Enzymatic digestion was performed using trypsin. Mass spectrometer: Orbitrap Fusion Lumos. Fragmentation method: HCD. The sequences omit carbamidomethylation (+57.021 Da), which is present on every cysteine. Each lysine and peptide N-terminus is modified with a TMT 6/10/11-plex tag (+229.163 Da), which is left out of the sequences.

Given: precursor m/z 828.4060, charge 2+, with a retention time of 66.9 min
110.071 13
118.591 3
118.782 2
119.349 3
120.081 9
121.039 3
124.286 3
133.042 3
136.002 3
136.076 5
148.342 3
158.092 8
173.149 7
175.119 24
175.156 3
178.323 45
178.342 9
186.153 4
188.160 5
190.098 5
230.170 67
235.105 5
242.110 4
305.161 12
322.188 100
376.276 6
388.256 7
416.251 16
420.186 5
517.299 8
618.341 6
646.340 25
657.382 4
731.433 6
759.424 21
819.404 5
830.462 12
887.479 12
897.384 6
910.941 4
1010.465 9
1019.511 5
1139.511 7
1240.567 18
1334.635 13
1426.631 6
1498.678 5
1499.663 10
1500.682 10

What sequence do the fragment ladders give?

With a charge of 2+, the precursor at m/z 828.4060 amounts to 1654.797 Da as a neutral molecule.

y series (read from the C-terminus; start 19.018, water plus a proton):
y1 175.119: +156.101 = R
y2 322.188: +147.069 = F
y 897.384: +575.196 = a gap (residues unknown)
y 1010.465: +113.081 = L/I
y 1139.511: +129.046 = E
y 1240.567: +101.056 = T
From: last y ion; to: whole peptide (MH+); difference: 415.24 = W with the terminal +229.16

From the N-terminus, the b series, with one proton (1.007) as its origin:
b1 416.251: +415.244 = W with the terminal +229.16
b2 517.299: +101.048 = T
b3 646.340: +129.041 = E
b4 759.424: +113.084 = L/I
b5 830.462: +71.038 = A
b6 887.479: +57.017 = G
b 1334.635: +447.156 = a gap (residues unknown)
Remainder from the last b ion to MH+ minus water: 303.16 = perhaps F + R (order unknown)

That gives WTELAG[447.156]FR; these steps do not settle the rest. Each L may be isoleucine.

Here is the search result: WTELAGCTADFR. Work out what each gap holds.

Gap 447.156 -> C[Carbamidomethyl]TAD (447.142)
Total: 1654.798 Da calculated, 1654.797 Da from the precursor.

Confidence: 0.99
Fragment annotation: [(120.08, "immonium F"), (133.04, "immonium C(cam)"), (158.09, "y1-NH3"), (175.12, "y1"), (230.17, "cleaved tag"), (305.16, "y2-NH3"), (322.19, "y2"), (388.26, "a1"), (416.25, "b1"), (420.19, "y3-NH3"), (517.30, "b2"), (618.34, "a3"), (646.34, "b3"), (731.43, "a4"), (759.42, "b4"), (819.40, "parent-H2O++"), (830.46, "b5"), (887.48, "b6"), (897.38, "y8"), (1010.47, "y9"), (1139.51, "y10"), (1240.57, "y11"), (1334.64, "b10")]